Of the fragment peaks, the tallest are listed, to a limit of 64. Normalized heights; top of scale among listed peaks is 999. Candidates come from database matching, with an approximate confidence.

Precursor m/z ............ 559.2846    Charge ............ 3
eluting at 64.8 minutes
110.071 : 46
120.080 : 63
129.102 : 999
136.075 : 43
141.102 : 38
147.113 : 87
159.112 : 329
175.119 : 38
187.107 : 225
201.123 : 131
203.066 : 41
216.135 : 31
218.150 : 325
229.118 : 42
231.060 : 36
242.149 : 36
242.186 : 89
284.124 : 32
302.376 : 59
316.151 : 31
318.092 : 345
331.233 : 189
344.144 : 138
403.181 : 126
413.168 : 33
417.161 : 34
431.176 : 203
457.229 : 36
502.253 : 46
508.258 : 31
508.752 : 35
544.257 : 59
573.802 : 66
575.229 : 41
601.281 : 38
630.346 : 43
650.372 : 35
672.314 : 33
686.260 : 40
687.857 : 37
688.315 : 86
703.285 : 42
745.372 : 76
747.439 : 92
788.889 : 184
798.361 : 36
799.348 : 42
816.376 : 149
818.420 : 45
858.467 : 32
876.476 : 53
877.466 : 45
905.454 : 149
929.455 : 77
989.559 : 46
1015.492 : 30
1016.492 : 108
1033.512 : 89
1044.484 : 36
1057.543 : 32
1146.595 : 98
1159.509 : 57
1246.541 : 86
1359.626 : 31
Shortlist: {"VSN(deam)DIIQSKEDDIKA": 0.99}
PTMs: deamidation on N3; Elemental formula: C70H118N18O29; Mass error: +0.5 ppm; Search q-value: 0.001
Peaks accounted for:
a2: 159.11
b2: 187.11
y2-NH3: 201.12
y2: 218.15
b3-H2O: 284.12
internal-SN(deam)D: 318.09
y3: 331.23
internal-N(deam)DI: 344.14
b4: 417.16
internal-SN(deam)DI: 431.18
internal-N(deam)DII: 457.23
y9-H2O++: 508.26
y9-NH3++: 508.75
y5-NH3: 544.26
y10++: 573.80
y11++: 630.35
y6-H2O: 672.31
y12++: 687.86
y13++: 745.37
y14++: 788.89
y7: 818.42
y8: 905.45
y9-NH3: 1016.49
y9: 1033.51
y10: 1146.60

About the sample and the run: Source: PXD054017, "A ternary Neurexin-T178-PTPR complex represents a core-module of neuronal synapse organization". Organisms in this study: Mus musculus and Rattus norvegicus. Sample details: material: brain membrane fraction; treatment: none (input membranes); method: Q Exactive HF-X, HCD top25. The protease here was trypsin. The data were collected using HCD fragmentation.